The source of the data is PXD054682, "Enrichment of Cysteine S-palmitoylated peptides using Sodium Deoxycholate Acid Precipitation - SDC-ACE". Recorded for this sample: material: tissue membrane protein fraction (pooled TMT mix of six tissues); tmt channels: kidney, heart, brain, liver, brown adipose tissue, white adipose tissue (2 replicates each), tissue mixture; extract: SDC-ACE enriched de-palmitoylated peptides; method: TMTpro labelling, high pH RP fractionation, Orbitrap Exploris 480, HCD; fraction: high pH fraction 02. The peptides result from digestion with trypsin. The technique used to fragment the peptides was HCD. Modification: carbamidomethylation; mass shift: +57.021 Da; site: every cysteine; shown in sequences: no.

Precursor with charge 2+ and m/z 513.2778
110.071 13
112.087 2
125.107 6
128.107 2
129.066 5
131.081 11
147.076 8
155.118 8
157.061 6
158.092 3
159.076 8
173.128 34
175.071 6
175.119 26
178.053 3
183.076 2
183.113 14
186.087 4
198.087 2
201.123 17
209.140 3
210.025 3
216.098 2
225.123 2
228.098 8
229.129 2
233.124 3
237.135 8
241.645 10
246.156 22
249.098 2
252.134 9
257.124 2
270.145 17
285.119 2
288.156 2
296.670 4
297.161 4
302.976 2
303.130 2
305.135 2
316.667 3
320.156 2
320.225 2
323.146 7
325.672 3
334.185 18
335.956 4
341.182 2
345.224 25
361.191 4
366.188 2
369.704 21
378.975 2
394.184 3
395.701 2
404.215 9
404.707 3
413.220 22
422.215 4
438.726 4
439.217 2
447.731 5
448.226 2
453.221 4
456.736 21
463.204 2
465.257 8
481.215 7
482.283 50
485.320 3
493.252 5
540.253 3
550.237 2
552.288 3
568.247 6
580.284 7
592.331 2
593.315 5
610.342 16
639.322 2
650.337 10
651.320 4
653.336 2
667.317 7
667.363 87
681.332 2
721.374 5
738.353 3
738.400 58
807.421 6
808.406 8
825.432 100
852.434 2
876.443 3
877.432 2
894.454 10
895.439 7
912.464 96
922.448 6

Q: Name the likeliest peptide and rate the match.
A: LSSAGQHVAR
Reliability: 0.99

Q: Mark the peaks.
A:
175.119,y(1)
246.156,y(2)
345.224,y(3)
482.283,y(4)
610.342,y(5)
667.363,y(6)
334.185,y(6)^2
738.400,y(7)
369.704,y(7)^2
825.432,y(8)
413.220,y(8)^2
912.464,y(9)
456.736,y(9)^2
201.123,b(2)
288.156,b(3)
681.332,b(7)
158.092,y(1)-NH3
229.129,y(2)-NH3
465.257,y(4)-NH3
593.315,y(5)-NH3
297.161,y(5)-NH3^2
650.337,y(6)-NH3
325.672,y(6)-NH3^2
721.374,y(7)-NH3
361.191,y(7)-NH3^2
807.421,y(8)-H2O
808.406,y(8)-NH3
404.215,y(8)-H2O^2
404.707,y(8)-NH3^2
894.454,y(9)-H2O
895.439,y(9)-NH3
447.731,y(9)-H2O^2
448.226,y(9)-NH3^2
183.113,b(2)-H2O
270.145,b(3)-H2O
341.182,b(4)-H2O
173.128,a(2)
653.336,a(7)
129.066,AG internal
131.081,SA-CO internal
147.076,SS-CO internal
157.061,SS-H2O internal
159.076,SA internal
175.071,SS internal
186.087,GQ internal
198.087,SAG-H2O internal
209.140,HV-CO internal
216.098,SAG internal
237.135,HV internal
257.124,AGQ internal
303.130,SSAG internal
323.146,GQH internal
394.184,AGQH internal
422.215,GQHV internal
110.071,imm H
112.087,imm R-NH3

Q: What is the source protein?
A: Basement membrane-specific heparan sulfate proteoglycan core protein (Hspg2, Q05793, Mus musculus), residues 1935 to 1944.

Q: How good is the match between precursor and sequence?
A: That is an error of -0.3 ppm, since the calculated m/z is 513.2780.

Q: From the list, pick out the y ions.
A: y1, y2, y3, y4, y5, y6, y7, y8 and y9.